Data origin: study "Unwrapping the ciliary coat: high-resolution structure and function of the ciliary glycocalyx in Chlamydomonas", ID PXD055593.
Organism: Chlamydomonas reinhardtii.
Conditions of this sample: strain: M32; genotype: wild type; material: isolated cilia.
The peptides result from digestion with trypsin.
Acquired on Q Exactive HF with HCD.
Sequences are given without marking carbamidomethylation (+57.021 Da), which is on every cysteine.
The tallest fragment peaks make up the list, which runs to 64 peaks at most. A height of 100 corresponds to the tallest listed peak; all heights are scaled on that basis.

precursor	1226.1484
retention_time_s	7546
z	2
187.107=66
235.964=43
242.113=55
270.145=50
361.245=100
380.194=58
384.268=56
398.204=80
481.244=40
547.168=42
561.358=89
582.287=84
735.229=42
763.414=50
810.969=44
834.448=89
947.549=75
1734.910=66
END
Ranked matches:
* SVASATTVTGTTNEALLASDTVTLK | 90%
Modified residues: none | Molecular formula: C103H179N27O41 | Calculated mass: 2450.2752 Da | Share of listed intensity explained: 54% | Bonds covered: 7 of 24 | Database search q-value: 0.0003 | Cleavage: one end was not made by the enzyme | Order not shown by the fragments: S1-V2, A3-V8, T9-L16, S19-D20, T21-V22, T23-K25
Peak labels: 361.245 [y3 +TLK], 561.358 [y5 +TV], 763.414 [y7 +SD], 834.448 [y8 +A], 947.549 [y9 +L], 1734.910 [y17], 187.107 [b2 +SV], 398.204 [b5-H2O]